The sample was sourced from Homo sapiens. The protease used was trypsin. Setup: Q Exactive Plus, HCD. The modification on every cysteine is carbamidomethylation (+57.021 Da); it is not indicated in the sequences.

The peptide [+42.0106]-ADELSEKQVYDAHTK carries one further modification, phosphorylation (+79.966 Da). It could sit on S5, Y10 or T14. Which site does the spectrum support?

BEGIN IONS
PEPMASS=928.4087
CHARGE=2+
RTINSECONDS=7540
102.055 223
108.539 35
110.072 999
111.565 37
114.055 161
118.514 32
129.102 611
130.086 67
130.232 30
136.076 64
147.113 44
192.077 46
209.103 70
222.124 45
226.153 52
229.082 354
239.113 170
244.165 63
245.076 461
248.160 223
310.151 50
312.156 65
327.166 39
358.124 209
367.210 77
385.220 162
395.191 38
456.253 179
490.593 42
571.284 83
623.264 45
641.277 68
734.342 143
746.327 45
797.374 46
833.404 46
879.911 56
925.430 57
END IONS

The answer is S5, corresponding to [+42.0106]-ADELS[+79.9663]EKQVYDAHTK. The site that agrees with y6 at 734.342 and y7 at 833.404 is S5 and not Y10. When tested against y2 at 248.160, y3 at 385.220 and y4 at 456.253, the placement at S5 holds and the placement at T14 does not.

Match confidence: 99%
Annotated peaks: 102.06 imm(E) | 110.07 imm(H) | 114.06 b1 | 129.10 y1-18 | 130.09 y1-17 | 136.08 imm(Y) | 147.11 y1 | 209.10 int AH | 229.08 b2 | 239.11 int HT | 245.08 int DE | 248.16 y2 | 310.15 int AHT | 358.12 b3 | 367.21 y3-18 | 385.22 y3 | 456.25 y4 | 571.28 y5 | 734.34 y6 | 797.37 b7-98 | 833.40 y7 | 925.43 b8-98